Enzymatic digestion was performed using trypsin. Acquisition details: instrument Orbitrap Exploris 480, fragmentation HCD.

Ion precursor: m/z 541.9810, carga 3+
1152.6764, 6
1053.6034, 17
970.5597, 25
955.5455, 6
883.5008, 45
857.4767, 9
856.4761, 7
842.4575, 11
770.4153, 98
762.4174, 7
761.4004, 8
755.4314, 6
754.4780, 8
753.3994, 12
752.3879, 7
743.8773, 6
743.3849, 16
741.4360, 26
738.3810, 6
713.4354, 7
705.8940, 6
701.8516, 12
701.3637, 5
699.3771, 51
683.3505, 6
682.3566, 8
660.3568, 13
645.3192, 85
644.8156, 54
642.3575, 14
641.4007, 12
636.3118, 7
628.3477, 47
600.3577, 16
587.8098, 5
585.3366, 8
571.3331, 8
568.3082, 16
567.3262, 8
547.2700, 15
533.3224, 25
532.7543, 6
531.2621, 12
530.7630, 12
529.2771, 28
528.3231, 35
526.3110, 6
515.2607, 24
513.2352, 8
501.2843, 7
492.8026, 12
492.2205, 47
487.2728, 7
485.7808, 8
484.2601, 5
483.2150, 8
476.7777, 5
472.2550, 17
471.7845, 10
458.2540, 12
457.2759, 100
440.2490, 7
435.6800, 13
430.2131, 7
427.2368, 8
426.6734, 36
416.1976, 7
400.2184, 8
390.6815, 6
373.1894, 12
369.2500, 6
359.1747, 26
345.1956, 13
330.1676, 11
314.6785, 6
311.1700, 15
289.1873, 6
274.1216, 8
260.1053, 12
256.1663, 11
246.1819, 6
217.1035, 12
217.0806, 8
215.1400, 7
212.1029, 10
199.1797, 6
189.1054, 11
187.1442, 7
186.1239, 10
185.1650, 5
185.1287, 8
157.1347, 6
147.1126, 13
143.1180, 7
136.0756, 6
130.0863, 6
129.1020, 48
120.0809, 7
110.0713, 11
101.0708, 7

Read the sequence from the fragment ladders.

Neutral mass 1622.921 Da (precursor m/z 541.9810, 3+).

For the y series, read from the C-terminus and start from water plus a proton (19.018):
y1 147.1126: +128.0948 = K
y2 246.1819: +99.0693 = V
y4 457.2759: +211.0940 = possibly N + P (order not shown)
y5 585.3366: +128.0607 = Q
y6 699.3771: +114.0405 = N
y7 770.4153: +71.0382 = A
y8 883.5008: +113.0855 = L/I
y10 1053.6034: +170.1026 = possibly A + V, or G + L/I (order not shown)
y11 1152.6764: +99.0730 = V
What remains between the final y ion and the whole peptide (MH+)? 471.25 = a gap (residues unknown)

b-ion ladder, read starting at the N-terminus, from a single proton (1.007):
b2 217.1035: +216.0962 = possibly C + L/I (order not shown)
b3 274.1216: +57.0181 = G
b4 373.1894: +99.0678 = V
b5 472.2550: +99.0656 = V
b6 571.3331: +99.0781 = V
b7 628.3477: +57.0146 = G
b8 741.4360: +113.0883 = L/I

That gives [216.0962 Da]GVVVGLLANQ[211.0940 Da]VK; these steps do not settle the rest. Leu and Ile weigh the same, so both are written L.

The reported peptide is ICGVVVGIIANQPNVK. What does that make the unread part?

216.0962 = IC (calculated 216.093)
211.0940 = PN (calculated 211.096)
Whole peptide: calculated 1622.918 Da, measured 1622.921.

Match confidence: 99%
Annotation: 101.0708: immonium Q, 129.1020: y1-H2O, 130.0863: y1-NH3, 147.1126: y1, 189.1054: a2, 217.1035: b2, 246.1819: y2, 256.1663: internal GVV, 260.1053: internal CGV, 274.1216: b3, 311.1700: internal PNV, 345.1956: a4, 359.1747: internal CGVV, 369.2500: internal VVGI, 373.1894: b4, 440.2490: y4-NH3, 457.2759: y4, 472.2550: b5, 568.3082: y5-NH3, 571.3331: b6, 585.3366: y5, 600.3577: a7, 628.3477: b7, 682.3566: y6-NH3, 699.3771: y6, 713.4354: a8, 741.4360: b8, 770.4153: y7, 883.5008: y8, 1053.6034: y10, 1152.6764: y11